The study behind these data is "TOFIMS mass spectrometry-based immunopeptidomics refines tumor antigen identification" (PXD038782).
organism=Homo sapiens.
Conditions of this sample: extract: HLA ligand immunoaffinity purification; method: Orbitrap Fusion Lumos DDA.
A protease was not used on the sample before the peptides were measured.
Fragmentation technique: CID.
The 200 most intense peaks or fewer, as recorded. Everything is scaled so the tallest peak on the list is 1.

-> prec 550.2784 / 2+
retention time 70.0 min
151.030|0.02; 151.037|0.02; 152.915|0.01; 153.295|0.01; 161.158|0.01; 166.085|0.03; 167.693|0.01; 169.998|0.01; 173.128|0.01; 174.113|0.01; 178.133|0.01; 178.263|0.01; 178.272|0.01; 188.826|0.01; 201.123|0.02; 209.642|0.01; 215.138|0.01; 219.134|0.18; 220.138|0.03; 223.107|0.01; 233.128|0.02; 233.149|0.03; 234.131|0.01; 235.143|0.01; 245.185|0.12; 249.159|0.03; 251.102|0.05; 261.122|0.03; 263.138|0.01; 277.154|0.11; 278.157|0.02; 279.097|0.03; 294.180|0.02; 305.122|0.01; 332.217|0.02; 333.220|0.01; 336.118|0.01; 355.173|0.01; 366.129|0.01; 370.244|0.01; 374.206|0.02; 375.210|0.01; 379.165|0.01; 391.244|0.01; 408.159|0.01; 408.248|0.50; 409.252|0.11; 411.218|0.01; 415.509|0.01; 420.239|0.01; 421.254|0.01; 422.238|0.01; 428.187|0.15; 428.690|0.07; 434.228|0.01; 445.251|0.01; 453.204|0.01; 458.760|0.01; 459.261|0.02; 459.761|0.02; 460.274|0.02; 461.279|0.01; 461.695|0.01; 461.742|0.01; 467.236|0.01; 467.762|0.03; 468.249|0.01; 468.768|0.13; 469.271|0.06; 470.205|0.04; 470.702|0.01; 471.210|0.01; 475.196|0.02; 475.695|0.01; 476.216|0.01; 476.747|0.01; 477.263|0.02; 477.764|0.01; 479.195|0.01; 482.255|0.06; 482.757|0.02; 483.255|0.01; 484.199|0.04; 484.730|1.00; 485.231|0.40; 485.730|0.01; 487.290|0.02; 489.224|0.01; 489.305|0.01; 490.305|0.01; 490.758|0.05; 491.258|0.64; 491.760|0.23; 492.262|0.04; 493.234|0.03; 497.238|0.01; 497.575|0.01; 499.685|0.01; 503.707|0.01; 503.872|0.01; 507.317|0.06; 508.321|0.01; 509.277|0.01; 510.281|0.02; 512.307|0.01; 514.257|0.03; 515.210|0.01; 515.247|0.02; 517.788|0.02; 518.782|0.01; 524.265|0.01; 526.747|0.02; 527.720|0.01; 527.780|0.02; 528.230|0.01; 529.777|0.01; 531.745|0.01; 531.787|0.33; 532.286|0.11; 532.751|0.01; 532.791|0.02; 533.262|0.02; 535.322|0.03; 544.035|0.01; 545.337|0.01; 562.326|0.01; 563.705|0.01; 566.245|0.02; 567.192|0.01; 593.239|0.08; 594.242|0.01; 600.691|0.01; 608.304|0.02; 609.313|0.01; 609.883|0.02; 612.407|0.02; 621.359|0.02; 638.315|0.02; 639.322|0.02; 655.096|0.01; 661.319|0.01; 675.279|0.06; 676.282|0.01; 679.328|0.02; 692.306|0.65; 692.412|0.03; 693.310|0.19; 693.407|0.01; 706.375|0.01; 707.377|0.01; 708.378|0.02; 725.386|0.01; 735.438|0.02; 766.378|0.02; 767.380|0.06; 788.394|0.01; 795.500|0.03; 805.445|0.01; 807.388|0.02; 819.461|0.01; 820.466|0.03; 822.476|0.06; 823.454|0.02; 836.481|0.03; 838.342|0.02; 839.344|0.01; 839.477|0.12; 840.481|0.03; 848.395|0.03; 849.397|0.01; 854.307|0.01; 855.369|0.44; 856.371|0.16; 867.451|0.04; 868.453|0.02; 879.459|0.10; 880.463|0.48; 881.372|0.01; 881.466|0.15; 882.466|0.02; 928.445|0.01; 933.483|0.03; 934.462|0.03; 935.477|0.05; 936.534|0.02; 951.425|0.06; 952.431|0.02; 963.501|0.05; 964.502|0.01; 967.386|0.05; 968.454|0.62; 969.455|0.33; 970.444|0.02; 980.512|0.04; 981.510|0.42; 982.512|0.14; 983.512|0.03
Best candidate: PYM[Oxidation]ANVYLI, very high, 99%
Mods: oxidation on M3 | Molecular formula: C52H78N10O14S | Mass error: +0.3 ppm | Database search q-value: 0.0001 | Protein: Procollagen-lysine,2-oxoglutarate 5-dioxygenase 2 (PLOD2, O00469) | Location: 459-467 | Taxon: Homo sapiens | Stretches of unproven order: P1-Y2
Peak annotations: 233.128 (a(2)) | 234.131 (a(2) isotope) | 245.185 (y(2)) | 261.122 (b(2)) | 408.159 (b(3)) | 408.248 (y(3)) | 409.252 (y(3) isotope) | 479.195 (b(4)) | 489.305 (y(4)-H2O) | 507.317 (y(4)) | 508.321 (y(4) isotope) | 593.239 (b(5)) | 594.242 (b(5) isotope) | 621.359 (y(5)) | 675.279 (b(6)-NH3) | 676.282 (b(6)-NH3 isotope) | 692.306 (b(6)) | 693.310 (b(6) isotope) | 838.342 (b(7)-NH3) | 839.344 (b(7)-NH3 isotope) | 855.369 (b(7)) | 856.371 (b(7) isotope) | 951.425 (b(8)-NH3) | 952.431 (b(8)-NH3 isotope) | 968.454 (b(8)) | 969.455 (b(8) isotope)
Another precursor seems to contribute: YPLYTQITV (2+, m/z 549.30): 219.134 (y(2)) | 332.217 (y(3)) | 374.206 (b(3)) | 460.274 (y(4)) | 638.315 (b(5)) | 766.378 (b(6)) | 879.459 (b(7)) | 980.512 (b(8))